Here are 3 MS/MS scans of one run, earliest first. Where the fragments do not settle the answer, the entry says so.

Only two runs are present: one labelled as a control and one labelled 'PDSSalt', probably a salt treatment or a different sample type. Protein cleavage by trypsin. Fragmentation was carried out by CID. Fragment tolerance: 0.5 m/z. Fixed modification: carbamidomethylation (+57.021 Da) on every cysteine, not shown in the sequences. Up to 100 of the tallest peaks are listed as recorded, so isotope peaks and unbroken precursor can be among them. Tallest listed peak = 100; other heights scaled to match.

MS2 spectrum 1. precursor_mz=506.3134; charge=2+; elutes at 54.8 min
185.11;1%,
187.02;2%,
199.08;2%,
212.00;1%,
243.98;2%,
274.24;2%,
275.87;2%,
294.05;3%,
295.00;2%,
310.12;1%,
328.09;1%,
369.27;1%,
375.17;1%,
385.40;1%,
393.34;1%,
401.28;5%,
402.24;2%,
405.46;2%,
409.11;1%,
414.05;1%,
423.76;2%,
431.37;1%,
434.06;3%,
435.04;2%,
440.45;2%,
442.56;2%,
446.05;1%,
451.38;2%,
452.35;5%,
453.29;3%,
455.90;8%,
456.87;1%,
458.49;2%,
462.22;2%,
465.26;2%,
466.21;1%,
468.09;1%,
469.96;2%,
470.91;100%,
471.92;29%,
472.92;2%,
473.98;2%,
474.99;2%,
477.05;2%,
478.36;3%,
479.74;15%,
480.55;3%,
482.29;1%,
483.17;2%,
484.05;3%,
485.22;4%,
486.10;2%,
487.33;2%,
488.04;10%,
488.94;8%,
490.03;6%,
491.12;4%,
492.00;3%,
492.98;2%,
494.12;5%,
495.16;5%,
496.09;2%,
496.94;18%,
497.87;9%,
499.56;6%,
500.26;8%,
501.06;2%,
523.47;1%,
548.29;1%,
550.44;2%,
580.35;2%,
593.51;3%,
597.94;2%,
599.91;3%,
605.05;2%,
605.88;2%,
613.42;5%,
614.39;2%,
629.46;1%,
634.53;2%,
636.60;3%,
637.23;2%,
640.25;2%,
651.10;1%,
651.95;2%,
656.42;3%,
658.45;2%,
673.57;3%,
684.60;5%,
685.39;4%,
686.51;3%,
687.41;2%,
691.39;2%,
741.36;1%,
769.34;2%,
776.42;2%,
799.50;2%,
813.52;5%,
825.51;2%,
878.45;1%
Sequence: TPEALVLLR - fairly high, 90%
PTMs: none; Chemical formula: C46H82N12O13; Measured neutral mass: 1010.612 Da; Residues the ladder does not order: E3-A4, L7-R9
Peaks accounted for: 401.28 -> y3 +LLR; 500.26 -> y4 +V; 613.42 -> y5 +L; 813.52 -> y7 +EA; 455.90 -> y8²⁺ +P; 402.24 -> y3 M+1; 501.06 -> y4 M+1; 614.39 -> y5 M+1

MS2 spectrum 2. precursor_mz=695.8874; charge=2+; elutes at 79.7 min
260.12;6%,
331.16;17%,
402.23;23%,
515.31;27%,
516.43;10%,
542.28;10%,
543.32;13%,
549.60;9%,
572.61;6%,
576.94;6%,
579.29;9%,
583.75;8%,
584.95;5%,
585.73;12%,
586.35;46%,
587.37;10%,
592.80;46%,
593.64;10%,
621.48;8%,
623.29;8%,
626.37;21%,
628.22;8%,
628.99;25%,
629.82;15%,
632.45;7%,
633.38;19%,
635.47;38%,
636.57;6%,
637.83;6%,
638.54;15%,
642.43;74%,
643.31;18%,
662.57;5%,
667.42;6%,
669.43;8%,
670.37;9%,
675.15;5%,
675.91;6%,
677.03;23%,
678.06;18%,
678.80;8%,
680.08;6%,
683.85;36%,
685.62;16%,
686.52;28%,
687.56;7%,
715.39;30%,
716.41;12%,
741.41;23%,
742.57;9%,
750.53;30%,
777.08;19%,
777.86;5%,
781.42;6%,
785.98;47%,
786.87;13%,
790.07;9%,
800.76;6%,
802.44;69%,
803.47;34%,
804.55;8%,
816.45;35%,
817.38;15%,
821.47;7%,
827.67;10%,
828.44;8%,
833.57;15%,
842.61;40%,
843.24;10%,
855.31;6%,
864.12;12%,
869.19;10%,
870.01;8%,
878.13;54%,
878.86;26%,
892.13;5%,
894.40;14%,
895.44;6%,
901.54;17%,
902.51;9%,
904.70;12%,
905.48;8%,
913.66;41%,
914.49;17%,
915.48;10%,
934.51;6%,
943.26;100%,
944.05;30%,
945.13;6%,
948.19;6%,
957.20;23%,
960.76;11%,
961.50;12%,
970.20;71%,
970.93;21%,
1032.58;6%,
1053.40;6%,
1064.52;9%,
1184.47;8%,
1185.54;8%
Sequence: NLVGIISDFGLSR - very low, 30% / YGQKRHVTVFR - very low, 5% / something else - medium, 65%
More than one sequence is compatible with the scan.
Measured neutral mass: 1389.760 Da
Peaks accounted for for the leading candidate: 579.29 -> y5; 781.42 -> y7 +SD; 894.40 -> y8 +I; 1064.52 -> y10 +GI; 669.43 -> a7; 895.44 -> y8 M+1

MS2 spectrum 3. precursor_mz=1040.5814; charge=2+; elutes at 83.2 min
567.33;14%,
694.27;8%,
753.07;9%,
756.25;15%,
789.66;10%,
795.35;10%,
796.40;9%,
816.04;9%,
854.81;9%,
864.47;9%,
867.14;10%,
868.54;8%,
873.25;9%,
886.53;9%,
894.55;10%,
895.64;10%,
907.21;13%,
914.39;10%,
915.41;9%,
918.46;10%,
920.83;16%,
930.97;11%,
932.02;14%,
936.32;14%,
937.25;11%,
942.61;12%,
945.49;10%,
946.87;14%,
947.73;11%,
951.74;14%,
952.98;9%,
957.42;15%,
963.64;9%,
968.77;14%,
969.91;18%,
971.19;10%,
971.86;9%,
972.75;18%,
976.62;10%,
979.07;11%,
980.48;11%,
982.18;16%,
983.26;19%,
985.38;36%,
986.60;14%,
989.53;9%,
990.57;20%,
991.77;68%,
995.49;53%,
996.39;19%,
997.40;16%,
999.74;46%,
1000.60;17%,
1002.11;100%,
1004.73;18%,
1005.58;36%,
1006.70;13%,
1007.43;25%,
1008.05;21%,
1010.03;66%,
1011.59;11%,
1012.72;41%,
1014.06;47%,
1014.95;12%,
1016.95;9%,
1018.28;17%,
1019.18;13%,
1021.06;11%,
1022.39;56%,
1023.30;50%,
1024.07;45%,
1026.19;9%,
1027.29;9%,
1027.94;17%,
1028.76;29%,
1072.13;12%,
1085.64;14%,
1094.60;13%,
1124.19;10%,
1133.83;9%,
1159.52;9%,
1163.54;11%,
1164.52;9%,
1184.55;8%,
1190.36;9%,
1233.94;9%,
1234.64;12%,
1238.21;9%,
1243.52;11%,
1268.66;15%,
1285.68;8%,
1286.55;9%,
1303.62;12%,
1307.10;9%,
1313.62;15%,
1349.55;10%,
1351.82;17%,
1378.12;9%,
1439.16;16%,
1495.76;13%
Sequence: IDDLNASGSLVTVDIPLPLK - medium, 65% / something else - very low, 35%
Measured neutral mass: 2079.148 Da
Peaks accounted for: 567.33 -> y5; 795.35 -> y7 +DI; 894.55 -> y8 +V; 995.49 -> y9 +T; 1094.60 -> y10 +V; 1351.82 -> y13 +GSL; 873.25 -> b9; 1085.64 -> b11 +LV; 1285.68 -> b13 +TV; 1268.66 -> b13-NH3; 1495.76 -> b15-H2O; 996.39 -> y9 M+1